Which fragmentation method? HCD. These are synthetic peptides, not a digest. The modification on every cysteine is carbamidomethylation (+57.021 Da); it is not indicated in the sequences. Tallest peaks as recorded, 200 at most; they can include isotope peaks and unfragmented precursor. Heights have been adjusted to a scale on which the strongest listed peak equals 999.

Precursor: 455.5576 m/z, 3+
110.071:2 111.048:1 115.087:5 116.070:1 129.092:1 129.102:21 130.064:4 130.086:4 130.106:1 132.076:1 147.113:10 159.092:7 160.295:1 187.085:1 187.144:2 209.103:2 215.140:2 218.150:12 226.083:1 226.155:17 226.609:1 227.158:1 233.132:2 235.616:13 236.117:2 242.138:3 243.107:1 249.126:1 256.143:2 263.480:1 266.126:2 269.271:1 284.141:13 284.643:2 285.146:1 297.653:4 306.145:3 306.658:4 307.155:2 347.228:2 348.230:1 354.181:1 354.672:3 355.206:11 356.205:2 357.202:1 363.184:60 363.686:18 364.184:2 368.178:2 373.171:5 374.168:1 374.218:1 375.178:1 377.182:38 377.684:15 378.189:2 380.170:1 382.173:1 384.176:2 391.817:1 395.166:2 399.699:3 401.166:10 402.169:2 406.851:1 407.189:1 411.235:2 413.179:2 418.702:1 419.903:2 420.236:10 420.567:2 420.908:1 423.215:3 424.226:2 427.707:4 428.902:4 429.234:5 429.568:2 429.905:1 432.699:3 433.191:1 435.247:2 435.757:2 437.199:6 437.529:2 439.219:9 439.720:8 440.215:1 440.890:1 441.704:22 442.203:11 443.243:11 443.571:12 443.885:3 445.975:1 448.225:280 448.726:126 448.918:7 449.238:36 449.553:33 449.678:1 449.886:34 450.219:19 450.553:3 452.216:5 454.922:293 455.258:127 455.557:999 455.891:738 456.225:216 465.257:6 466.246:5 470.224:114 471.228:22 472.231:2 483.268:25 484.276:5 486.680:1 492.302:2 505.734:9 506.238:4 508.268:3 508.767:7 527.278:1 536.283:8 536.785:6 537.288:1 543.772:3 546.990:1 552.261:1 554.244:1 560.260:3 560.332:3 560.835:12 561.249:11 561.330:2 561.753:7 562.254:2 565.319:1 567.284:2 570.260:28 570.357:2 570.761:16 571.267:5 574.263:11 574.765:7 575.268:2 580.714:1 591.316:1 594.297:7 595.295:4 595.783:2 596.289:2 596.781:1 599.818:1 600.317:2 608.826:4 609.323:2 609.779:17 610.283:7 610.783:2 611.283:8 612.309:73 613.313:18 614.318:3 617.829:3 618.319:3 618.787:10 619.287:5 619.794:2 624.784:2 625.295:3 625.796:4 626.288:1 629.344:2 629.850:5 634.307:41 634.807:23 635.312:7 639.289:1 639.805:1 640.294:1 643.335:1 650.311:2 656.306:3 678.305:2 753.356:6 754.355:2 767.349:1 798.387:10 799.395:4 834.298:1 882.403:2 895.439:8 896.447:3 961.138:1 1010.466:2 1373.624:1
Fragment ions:
110.071 immonium H
129.102 y1-H2O
130.086 y1-NH3
130.106 y1-H2O 13C
147.113 y1
159.092 immonium W
209.103 internal HA
218.150 y2
226.155 b2
226.609 b4-H2O 2+
227.158 b2 13C
235.616 b4 2+
236.117 b4 2+ 13C
242.138 y4 2+
266.126 internal QH
284.141 b5 2+
284.643 b5 2+ 13C
285.146 b5 2+ 13C2
297.653 y5-H2O 2+
306.658 y5 2+
355.206 y3
368.178 b6-H2O 2+
373.171 internal KED
377.182 b6 2+
377.684 b6 2+ 13C
378.189 b6 2+ 13C2
395.166 internal EQH
399.699 y6 2+
413.179 internal PWE
432.699 b7-H2O 2+
433.191 b7-NH3 2+
439.219 y7-H2O 2+
439.720 y7-H2O 2+ 13C
441.704 b7 2+
442.203 b7 2+ 13C
448.225 y7 2+
448.726 y7 2+ 13C
449.553 prec-H2O 3+
449.886 prec-NH3 3+
450.219 prec-NH3 3+ 13C
450.553 prec-NH3 3+ 13C2
452.216 b4-H2O
455.557 prec 3+
455.891 prec 3+ 13C
456.225 prec 3+ 13C2
465.257 y4-H2O
470.224 b4
471.228 b4 13C
472.231 b4 13C2
483.268 y4
505.734 b8 2+
506.238 b8 2+ 13C
561.249 y9-H2O 2+
561.753 y9-H2O 2+ 13C
562.254 y9-H2O 2+ 13C2
570.260 y9 2+
570.761 y9 2+ 13C
571.267 y9 2+ 13C2
574.263 b9 2+
574.765 b9 2+ 13C
575.268 b9 2+ 13C2
594.297 y5-H2O
595.295 y5-H2O 13C
609.779 b10 2+
610.283 b10 2+ 13C
610.783 b10 2+ 13C2
612.309 y5
613.313 y5 13C
614.318 y5 13C2
625.796 y10-NH3 2+
634.307 y10 2+
634.807 y10 2+ 13C
635.312 y10 2+ 13C2
753.356 b6
754.355 b6 13C
798.387 y6
799.395 y6 13C
882.403 b7
895.439 y7
896.447 y7 13C
1010.466 b8
Match: PKEDPWEQHAK
ID confidence: very high, 99%
Other candidates: none in contention
PTMs: none
Formula: C61H89N17O19
Calculated mass: 1363.6521 Da
Observed mass: 1363.651 Da
Order not shown by the fragments: E3-D4